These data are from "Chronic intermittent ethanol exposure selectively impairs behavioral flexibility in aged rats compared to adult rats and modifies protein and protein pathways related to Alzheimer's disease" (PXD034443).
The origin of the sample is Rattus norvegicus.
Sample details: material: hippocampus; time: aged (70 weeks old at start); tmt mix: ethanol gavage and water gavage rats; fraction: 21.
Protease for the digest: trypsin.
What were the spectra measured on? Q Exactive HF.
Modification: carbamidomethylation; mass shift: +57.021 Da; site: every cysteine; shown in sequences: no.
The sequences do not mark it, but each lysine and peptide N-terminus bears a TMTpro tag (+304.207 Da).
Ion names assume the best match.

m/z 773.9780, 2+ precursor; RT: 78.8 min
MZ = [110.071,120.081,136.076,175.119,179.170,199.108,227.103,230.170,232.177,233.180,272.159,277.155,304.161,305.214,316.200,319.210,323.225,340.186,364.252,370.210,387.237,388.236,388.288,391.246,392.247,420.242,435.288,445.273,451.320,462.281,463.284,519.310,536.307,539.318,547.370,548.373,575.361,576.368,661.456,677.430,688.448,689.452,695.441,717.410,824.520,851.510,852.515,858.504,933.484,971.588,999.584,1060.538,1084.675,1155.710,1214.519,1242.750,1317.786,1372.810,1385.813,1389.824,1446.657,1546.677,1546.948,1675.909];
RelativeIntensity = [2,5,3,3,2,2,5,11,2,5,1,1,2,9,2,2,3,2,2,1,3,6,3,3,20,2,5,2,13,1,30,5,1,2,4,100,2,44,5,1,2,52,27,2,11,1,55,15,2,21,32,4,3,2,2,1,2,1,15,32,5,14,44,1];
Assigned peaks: 451.320 y1 +K; 548.373 y2 +P; 695.441 y3 +F; 858.504 y4 +Y; 971.588 y5 +L; 1084.675 y6 +I; 1155.710 y7 +A; 392.247 b1 +S; 463.284 b2 +A; 576.368 b3 +I; 689.452 b4 +L; 852.515 b5 +Y; 999.584 b6 +F; 677.430 y3-H2O; 445.273 b2-H2O; 364.252 a1; 435.288 a2; 661.456 a4; 824.520 a5; 1546.948 p; 277.155 int LY; 120.081 immonium F; 136.076 immonium Y; 305.214 intact tag
Ranked matches:
#1 SAILYFPK 99%
Explained intensity: 76%
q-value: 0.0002
Species: Rattus norvegicus
Measured neutral mass: 1545.941 Da
Order not fixed by the main ion series: none